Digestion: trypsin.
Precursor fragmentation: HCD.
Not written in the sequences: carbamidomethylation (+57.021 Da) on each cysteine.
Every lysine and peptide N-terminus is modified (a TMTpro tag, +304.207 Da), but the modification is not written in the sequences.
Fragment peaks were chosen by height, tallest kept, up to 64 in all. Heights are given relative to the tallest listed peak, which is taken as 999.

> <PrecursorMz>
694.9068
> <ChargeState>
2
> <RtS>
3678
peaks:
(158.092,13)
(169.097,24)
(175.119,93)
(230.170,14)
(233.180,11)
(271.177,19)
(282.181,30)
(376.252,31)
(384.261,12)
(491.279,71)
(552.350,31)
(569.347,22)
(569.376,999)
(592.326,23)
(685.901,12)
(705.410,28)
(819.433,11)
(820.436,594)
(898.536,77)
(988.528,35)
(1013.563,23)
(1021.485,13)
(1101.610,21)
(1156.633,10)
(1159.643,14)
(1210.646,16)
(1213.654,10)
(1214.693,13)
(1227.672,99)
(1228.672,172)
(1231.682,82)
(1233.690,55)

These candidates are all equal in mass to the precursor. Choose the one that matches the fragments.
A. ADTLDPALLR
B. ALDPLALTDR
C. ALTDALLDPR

ADTLDPALLR (A). Matches (b and y ions) = 12 for A, 4 for B and 5 for C.

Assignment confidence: 99%
What each peak is: 158.092 [y1-NH3], 169.097 [internal PA], 175.119 [y1], 271.177 [y2-NH3], 282.181 [internal PAL], 376.252 [b1], 384.261 [y3-NH3], 491.279 [b2], 552.350 [y5-NH3], 569.376 [y5], 592.326 [b3], 685.901 [prec-H2O²⁺], 705.410 [b4], 820.436 [b5], 898.536 [y8], 988.528 [b7], 1013.563 [y9], 1101.610 [b8], 1214.693 [b9]